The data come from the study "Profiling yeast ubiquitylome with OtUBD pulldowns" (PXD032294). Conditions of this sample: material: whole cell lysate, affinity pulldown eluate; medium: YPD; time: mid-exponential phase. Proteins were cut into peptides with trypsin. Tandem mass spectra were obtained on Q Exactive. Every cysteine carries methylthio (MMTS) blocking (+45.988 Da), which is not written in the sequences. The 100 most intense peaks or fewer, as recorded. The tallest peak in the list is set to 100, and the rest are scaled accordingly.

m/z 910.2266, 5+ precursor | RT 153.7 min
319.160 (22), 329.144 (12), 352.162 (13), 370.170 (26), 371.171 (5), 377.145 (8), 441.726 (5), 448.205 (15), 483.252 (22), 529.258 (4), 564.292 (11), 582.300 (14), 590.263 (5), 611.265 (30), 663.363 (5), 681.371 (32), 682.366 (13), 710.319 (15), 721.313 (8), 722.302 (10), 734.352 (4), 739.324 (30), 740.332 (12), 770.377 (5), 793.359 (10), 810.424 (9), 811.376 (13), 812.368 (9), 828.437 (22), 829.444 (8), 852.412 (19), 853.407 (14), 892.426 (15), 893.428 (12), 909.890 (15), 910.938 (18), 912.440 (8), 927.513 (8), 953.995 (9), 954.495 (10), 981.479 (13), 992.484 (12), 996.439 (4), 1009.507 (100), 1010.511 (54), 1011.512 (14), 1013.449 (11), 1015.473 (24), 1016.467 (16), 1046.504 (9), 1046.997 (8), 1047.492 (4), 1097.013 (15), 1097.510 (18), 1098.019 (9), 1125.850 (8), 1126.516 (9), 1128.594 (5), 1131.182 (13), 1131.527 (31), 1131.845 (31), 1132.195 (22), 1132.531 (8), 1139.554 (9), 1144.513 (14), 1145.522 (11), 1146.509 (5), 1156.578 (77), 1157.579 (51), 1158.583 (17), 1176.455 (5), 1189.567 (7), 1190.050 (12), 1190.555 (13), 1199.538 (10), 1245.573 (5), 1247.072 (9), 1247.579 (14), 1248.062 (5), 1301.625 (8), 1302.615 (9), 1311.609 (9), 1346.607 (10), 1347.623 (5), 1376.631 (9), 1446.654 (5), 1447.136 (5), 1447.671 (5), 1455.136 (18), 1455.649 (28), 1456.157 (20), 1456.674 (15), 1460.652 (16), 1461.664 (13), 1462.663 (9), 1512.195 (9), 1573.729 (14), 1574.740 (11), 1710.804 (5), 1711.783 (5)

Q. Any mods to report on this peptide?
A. Yes. On the peptide: deamidation on N37.

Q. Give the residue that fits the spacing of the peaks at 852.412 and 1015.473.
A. The gap is 163.061, which matches tyrosine (Y), residue mass 163.063.

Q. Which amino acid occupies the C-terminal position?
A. Lysine (K).

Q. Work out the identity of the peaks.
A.
- y3 +N[+0.9840]GK, 319.160
- y4 +E, 448.205
- y5 +Y, 611.265
- y6 +Q, 739.324
- y6^2, 370.170
- y7 +L, 852.412
- y8 +Y, 1015.473
- y9 +E, 1144.513
- y10 +T, 1245.573
- y11 +T, 1346.607
- y12 +N, 1460.652
- y13 +L, 1573.729
- y14 +H, 1710.804
- y17^2 +MLH, 1046.504
- y18^2 +T, 1097.013
- y19^2 +W, 1190.050
- y20^2 +N, 1247.072
- y21^2 +E, 1311.609
- y24^2 +GTE, 1455.136
- y29^3, 1131.182
- b3 +DNV, 329.144
- b6 +PFH, 710.319
- b7 +T, 811.376
- b9 +VV, 1009.507
- b10 +F, 1156.578
- y6-H2O, 721.313
- y6-NH3, 722.302
- y9-H2O, 1126.516
- y21-H2O^2, 1302.615
- y24-NH3^2, 1446.654
- b7-H2O, 793.359
- b8-H2O, 892.426
- b9-NH3, 992.484
- b10-NH3, 1139.554
- PGSQL internal, 483.252
- PFHTV internal, 582.300
- PFHTVV internal, 681.371
- y6 13C, 740.332
- y7 13C, 853.407
- b8-H2O 13C, 893.428
- b9 13C, 1010.511
- b9 13C2, 1011.512
- y17^2 13C, 1046.997
- y17^2 13C2, 1047.492
- y18^2 13C, 1097.510
- y18^2 13C2, 1098.019
- y9 13C, 1145.522
- b10 13C, 1157.579
- b10 13C2, 1158.583
- y19^2 13C, 1190.555
- y20^2 13C, 1247.579
- y24^2 13C, 1455.649
- y24^2 13C2, 1456.157
- y12 13C, 1461.664
- y12 13C2, 1462.663
- y13 13C, 1574.740

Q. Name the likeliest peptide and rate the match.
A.
- DNVPFHTVVFPGSQLGTEENWTMLHHLNTTEYLQYEN[+0.9840]GK [high]

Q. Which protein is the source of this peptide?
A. Methionine--tRNA ligase, cytoplasmic (MES1, P00958), residues 487 to 525.

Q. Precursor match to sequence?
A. That is an error of -4.6 ppm, since the calculated m/z is 910.2308.